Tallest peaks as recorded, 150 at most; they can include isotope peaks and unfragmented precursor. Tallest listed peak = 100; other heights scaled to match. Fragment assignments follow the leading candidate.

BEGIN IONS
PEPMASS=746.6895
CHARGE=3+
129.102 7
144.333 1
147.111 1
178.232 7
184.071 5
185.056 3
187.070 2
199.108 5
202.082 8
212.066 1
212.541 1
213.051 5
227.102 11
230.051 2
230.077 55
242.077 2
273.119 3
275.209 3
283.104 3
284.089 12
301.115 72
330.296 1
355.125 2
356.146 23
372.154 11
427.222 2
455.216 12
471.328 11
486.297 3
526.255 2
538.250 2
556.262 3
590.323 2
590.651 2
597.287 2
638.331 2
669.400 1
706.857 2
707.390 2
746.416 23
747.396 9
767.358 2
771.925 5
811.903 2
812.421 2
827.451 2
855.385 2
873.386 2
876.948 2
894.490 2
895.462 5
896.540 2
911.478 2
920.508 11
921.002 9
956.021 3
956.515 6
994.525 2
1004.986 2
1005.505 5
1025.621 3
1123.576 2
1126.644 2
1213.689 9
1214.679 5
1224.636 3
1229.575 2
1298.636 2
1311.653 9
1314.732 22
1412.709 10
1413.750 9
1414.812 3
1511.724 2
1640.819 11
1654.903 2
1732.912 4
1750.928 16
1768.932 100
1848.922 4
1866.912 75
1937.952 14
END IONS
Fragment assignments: 129.102 is y(1)-H2O+, 147.111 is y(1)+, 187.070 is int(DA), 199.108 is int(PE-CO), 202.082 is a(2)+, 212.066 is b(2)-H2O+, 213.051 is b(2)-NH3+, 227.102 is int(PE), 230.077 is b(2)+, 273.119 is a(3)+, 275.209 is y(2)+, 283.104 is b(3)-H2O+, 284.089 is b(3)-NH3+, 301.115 is b(3)+, 355.125 is b(4)-NH3+, 356.146 is int(PEE), 372.154 is b(4)+, 455.216 is int(PEEV), 471.328 is y(4)+, 556.262 is int(PEEVT), 638.331 is y(5)+, 669.400 is y(6)-H3PO4+, 706.857 is y(12)++, 707.390 is y(13)-H3PO4++, 767.358 is y(6)+, 771.925 is y(14)-H3PO4++, 811.903 is y(14)-H2O++, 895.462 is y(7)+, 896.540 is y(8)-H3PO4+, 920.508 is y(17)-H3PO4++, 921.002 is y(17)-H3PO4++ M+1, 956.021 is y(18)-H3PO4++, 956.515 is y(18)-H3PO4++ M+1, 994.525 is y(8)+, 1004.986 is y(18)++, 1025.621 is y(9)-H3PO4+, 1123.576 is y(9)+, 1126.644 is y(10)-H3PO4+, 1213.689 is y(11)-H3PO4+, 1224.636 is y(10)+, 1311.653 is y(11)+, 1314.732 is y(12)-H3PO4+, 1412.709 is y(12)+, 1640.819 is y(14)+, 1768.932 is y(16)-H3PO4+, 1848.922 is y(16)-H2O+, 1866.912 is y(16)+, 1937.952 is y(17)+
Shortlist:
#1 NDAAPEEVTSTEVKES[Phospho]PVKK | near certain, 98%
Modified residues: phosphorylation on S16 | Chemical formula: C91H153N24O39P | Explained intensity: 81% | Bond coverage: 15 of 19 | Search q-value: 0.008 | From protein: Nucleolin-like (LOC113506806, A0A7E5WX74) | Position in protein: 9-28 | Species: Trichoplusia ni | Order not fixed by the main ion series: N1-D2, P5-E6, E7-V8, P17-V18

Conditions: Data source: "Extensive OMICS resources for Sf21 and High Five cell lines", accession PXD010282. Species listed for the study: Spodoptera frugiperda and Trichoplusia ni. Recorded for this sample: strain: High Five; material: cells; extract: tryptic peptides, high pH reversed-phase prefractionated; method: MaxQuant Andromeda peak list, HCD FTMS. The peptides result from digestion with trypsin. The peak lists were processed by MaxQuant, which moves fragments of known charge to their 1+ m/z.